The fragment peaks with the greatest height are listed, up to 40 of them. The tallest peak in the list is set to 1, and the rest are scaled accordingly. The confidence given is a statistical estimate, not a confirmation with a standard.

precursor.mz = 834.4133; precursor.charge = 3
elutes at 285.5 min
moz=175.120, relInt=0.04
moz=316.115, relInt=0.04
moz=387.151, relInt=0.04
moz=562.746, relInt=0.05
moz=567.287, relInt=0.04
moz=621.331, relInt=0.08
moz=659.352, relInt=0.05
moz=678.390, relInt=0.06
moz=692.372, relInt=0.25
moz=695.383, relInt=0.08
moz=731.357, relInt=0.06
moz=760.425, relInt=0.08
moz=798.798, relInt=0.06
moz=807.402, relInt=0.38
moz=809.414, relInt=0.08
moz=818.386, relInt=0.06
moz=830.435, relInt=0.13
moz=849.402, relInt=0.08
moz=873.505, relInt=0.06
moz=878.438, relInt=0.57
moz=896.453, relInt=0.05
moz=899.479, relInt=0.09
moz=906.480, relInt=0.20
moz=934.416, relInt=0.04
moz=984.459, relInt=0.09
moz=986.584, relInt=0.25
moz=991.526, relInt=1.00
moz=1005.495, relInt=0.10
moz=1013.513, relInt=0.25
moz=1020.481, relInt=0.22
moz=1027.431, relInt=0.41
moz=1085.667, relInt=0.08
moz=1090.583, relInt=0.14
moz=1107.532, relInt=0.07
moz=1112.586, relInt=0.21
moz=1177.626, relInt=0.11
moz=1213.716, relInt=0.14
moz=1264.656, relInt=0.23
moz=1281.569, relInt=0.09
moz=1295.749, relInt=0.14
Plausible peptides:
- DAEAQKPGDDPLSSVLADAFLADR [confident, 99%]
Molecular formula: C107H169N29O40; Monoisotopic mass: 2500.2082 Da; Mass error: +4.0 ppm; From protein: Uncharacterized protein (BN1205_103330, B9QJI2); Protein's organism: Toxoplasma gondii; Neutral mass: 2500.218 Da
Matched peaks: 991.526 is y9 | 878.438 is y8 | 1027.431 is b10 | 807.402 is y7 | 692.372 is y6 | 1264.656 is y12 | 1090.583 is y10 | 1177.626 is y11 | 621.331 is y5 | 562.746 is b11(2+) | 387.151 is b4 | 175.120 is y1 | 316.115 is b3

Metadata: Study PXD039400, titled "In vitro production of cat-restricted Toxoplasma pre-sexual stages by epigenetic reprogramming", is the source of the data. The study covers Homo sapiens and Toxoplasma gondii RH. Recorded for this sample: strain: RH AP2XII-1 mAID / AP2XI-2 mAID; material: infected human foreskin fibroblast cells; genotype: AP2XII-1 and AP2XI-2 conditional double knockdown (auxin-inducible degron); treatment: indole-3-acetic acid (AP2 depletion); time: 48 h; medium: DMEM with 10% fetal bovine serum. The peptides result from digestion with trypsin. MS/MS acquired on Q Exactive HF.